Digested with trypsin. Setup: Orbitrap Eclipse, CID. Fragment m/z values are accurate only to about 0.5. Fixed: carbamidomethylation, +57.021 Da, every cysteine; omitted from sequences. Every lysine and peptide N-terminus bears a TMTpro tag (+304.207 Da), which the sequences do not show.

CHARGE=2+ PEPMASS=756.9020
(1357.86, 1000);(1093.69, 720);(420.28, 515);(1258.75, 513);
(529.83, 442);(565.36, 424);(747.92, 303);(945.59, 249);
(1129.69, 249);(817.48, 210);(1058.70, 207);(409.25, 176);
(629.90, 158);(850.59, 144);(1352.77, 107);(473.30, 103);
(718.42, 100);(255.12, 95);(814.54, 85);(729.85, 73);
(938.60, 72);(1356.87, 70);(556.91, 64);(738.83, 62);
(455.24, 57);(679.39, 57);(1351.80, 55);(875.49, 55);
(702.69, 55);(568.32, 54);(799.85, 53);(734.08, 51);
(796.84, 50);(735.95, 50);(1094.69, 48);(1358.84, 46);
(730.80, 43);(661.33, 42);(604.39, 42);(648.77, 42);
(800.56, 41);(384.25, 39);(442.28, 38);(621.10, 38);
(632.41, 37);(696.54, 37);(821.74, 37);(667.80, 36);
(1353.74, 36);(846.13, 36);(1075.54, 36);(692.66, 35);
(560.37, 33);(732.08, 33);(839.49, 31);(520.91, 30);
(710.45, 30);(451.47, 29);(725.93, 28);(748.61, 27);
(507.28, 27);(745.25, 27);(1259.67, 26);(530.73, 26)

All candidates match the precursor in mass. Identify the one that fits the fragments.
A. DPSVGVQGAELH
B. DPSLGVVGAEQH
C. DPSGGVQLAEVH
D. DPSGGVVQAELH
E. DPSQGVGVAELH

DPSGGVQLAEVH, labeled C.

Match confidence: 0.99
Annotated peaks:
b11	1357.86
y11	1093.69
b1	420.28
b10	1258.75
precursor-H2O^2+	747.92
b7	945.59
b9	1129.69
b6	817.48
b8	1058.70
b5	718.42
y2	255.12
y6-NH3	679.39
y5	568.32
y11 13C	1094.69
b11 13C	1358.84
b4	661.33
b3	604.39
y3	384.25
y6	696.54
y11-H2O	1075.54
b10 13C	1259.67